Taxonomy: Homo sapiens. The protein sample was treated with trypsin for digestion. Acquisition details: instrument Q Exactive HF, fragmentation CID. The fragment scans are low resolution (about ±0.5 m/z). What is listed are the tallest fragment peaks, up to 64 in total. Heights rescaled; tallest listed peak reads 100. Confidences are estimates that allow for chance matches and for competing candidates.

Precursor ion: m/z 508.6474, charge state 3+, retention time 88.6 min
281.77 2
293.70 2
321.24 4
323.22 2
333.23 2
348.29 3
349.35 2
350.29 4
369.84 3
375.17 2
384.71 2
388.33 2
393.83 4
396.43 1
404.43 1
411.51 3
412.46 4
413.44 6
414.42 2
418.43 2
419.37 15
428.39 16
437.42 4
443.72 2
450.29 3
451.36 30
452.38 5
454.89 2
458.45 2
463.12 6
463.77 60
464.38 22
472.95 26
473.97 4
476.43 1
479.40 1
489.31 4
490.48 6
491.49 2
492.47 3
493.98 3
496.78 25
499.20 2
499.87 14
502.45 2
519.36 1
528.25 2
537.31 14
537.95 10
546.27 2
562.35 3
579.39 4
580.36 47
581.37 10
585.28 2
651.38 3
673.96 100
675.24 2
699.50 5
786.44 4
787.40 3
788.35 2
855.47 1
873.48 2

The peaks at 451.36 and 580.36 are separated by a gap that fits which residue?
The observed gap, 129.00, agrees with the residue mass of glutamate (E), 129.04.

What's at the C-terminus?
K (lysine).

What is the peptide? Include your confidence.
(+304.21)-ALPLSSAEK(+304.21) (prob. 0.99)

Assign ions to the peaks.
mz,ion
463.77,b7-H2O++
580.36,y2+
451.36,y1+
472.95,b7++
428.39,b6-H2O++
537.31,b8++
581.37,y2+ isotope
413.44,y5++
699.50,b4+
452.38,y1+ isotope
489.31,b2+
393.83,b5++
350.29,b4++
437.42,b6++
786.44,b5+
651.38,y3+
348.29,a1+
369.84,y4++
562.35,y2-H2O+
873.48,b6+

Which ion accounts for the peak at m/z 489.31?
It is b2+ at m/z 489.31: the first 2 residues (AL), charge 1+.

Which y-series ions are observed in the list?
y1, y2, y3, y4 and y5.